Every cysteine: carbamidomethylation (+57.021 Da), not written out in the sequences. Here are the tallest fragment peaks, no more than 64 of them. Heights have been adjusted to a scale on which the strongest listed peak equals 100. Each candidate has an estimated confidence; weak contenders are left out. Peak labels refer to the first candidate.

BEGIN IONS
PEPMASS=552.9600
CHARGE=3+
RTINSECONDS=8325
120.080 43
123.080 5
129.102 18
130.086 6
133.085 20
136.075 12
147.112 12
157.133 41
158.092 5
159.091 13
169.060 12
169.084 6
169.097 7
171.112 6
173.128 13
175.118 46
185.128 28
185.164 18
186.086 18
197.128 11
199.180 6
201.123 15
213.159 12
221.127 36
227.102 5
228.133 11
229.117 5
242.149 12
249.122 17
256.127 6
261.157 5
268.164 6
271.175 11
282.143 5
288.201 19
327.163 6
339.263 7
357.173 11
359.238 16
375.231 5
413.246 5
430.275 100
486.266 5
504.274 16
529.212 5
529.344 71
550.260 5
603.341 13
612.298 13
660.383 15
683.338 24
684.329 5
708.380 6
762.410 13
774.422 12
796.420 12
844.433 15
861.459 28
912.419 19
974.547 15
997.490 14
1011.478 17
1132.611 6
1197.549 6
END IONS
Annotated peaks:
* 175.12 = y1
* 288.20 = y2
* 359.24 = y3
* 430.28 = y4
* 529.34 = y5
* 660.38 = y6
* 774.42 = y7
* 861.46 = y8
* 974.55 = y9
* 1132.61 = y11
* 185.13 = b2
* 242.15 = b3
* 357.17 = b4
* 612.30 = b7
* 683.34 = b8
* 796.42 = b9
* 997.49 = b11
* 158.09 = y1-NH3
* 271.18 = y2-NH3
* 413.25 = y4-NH3
* 844.43 = y8-NH3
* 157.13 = a2
* 169.10 = internal PA
* 171.11 = internal LG
* 173.13 = internal LS-CO
* 201.12 = internal LS
* 256.13 = internal PAS
* 327.16 = internal PASA
ID: ALGDPASALSNMVAALR - secure, 99%
Modified residues: none | Chemical formula: C70H121N21O23S | Explained intensity: 57% | Backbone bonds with an ion: 14 of 16 | Protein: Fatty acid synthase (FASN, P49327) | Residues: 1321-1337 | Taxon: Homo sapiens | Observed mass: 1655.858 Da | Order not shown by the fragments: A1-L2, P5-A6

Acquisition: Sample: Homo sapiens. Recorded for this sample: run type: fraction series; strain: HEK293; material: cells; dose: 1 mg peptide; fraction: 02. How were the ions fragmented? By HCD.